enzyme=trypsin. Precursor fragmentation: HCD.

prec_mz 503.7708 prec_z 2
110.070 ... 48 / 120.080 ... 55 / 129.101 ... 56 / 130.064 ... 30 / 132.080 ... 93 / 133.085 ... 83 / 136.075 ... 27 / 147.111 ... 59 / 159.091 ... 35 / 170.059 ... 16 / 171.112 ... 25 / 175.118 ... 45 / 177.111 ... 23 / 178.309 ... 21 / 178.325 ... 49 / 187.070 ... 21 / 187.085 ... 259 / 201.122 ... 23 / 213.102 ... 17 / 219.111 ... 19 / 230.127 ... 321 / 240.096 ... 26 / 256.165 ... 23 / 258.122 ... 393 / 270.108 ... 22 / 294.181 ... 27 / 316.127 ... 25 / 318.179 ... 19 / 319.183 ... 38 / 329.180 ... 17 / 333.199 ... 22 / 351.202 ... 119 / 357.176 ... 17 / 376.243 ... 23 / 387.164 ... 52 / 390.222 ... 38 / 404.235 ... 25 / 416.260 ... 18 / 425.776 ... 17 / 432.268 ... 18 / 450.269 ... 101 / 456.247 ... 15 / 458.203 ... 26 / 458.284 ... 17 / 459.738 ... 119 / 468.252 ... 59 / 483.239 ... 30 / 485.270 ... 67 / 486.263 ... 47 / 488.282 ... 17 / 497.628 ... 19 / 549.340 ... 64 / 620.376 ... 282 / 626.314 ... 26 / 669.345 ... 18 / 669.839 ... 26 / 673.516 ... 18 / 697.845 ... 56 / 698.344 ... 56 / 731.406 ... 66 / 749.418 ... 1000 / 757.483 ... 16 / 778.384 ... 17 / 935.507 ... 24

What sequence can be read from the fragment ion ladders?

Neutral mass 1005.527 Da (precursor m/z 503.7708, 2+).

y ladder from the C-terminus, baseline water + proton = 19.018:
y1 147.111: +128.093 = K
y2 294.181: +147.070 = F
y3 351.202: +57.021 = G
y4 450.269: +99.067 = V
y5 549.340: +99.071 = V
y6 620.376: +71.036 = A
y7 749.418: +129.042 = E
y8 935.507: +186.089 = W
Gap from the last y ion to MH+: 71.03 = A

From the N-terminus, the b series, with one proton (1.007) as its origin:
b2 258.122: +257.115 = possibly A + W, or E + Q (order not shown)
b3 387.164: +129.042 = E
b4 458.203: +71.039 = A

matched_peptide = AWEAVVGFK; calculated_mass = 1005.528 Da.

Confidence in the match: 0.99
Annotation:
| m/z | ion |
|---|---|
| 120.080 | imm. F |
| 129.101 | y1-H2O |
| 147.111 | y1 |
| 159.091 | imm. W |
| 171.112 | int AV |
| 230.127 | a2 |
| 256.165 | int VVG |
| 258.122 | b2 |
| 294.181 | y2 |
| 316.127 | int WE |
| 351.202 | y3 |
| 387.164 | b3 |
| 450.269 | y4 |
| 458.203 | b4 |
| 459.738 | y8-NH3++ |
| 468.252 | y8++ |
| 549.340 | y5 |
| 620.376 | y6 |
| 731.406 | y7-H2O |
| 749.418 | y7 |
| 935.507 | y8 |